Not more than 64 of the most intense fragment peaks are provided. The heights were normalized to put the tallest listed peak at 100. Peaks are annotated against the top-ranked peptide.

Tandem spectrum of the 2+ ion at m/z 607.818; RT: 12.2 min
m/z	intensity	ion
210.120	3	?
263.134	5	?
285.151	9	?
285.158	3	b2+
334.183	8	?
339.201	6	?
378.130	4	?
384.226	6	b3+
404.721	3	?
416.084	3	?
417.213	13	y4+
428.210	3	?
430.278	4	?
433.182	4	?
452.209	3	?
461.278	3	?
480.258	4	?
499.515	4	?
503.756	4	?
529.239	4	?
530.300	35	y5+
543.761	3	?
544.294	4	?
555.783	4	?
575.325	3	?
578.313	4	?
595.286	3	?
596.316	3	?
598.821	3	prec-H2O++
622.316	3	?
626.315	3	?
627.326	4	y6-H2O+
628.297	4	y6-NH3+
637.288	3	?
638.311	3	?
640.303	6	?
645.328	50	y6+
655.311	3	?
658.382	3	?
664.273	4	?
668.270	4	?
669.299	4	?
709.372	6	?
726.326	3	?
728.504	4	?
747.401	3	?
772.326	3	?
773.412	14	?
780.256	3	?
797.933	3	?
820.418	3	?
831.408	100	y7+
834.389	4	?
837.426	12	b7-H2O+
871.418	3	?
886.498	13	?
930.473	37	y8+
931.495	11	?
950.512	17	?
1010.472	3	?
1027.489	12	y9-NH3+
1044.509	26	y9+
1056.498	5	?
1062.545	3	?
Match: (+57.02)-LNVWDIGGQR 85%
Modified residues: carbamidomethylation on the N-terminus
Bonds covered: 6 of 9
Protein: ADP-ribosylation factor-like protein 3 (Arl3, Q9WUL7)
Protein positions: 63-72
Protein's organism: Mus musculus
Residues the ladder does not order: G7-R10

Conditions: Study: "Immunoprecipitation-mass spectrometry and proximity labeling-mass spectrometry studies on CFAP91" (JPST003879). In terms of species, the sample is from Mus musculus. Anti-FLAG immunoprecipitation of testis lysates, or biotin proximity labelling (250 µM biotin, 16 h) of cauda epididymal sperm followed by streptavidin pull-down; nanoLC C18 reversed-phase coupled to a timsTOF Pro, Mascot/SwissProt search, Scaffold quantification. Sample conditions: method: nanoLC-MS/MS, timsTOF Pro. Enzyme used for proteolysis: trypsin.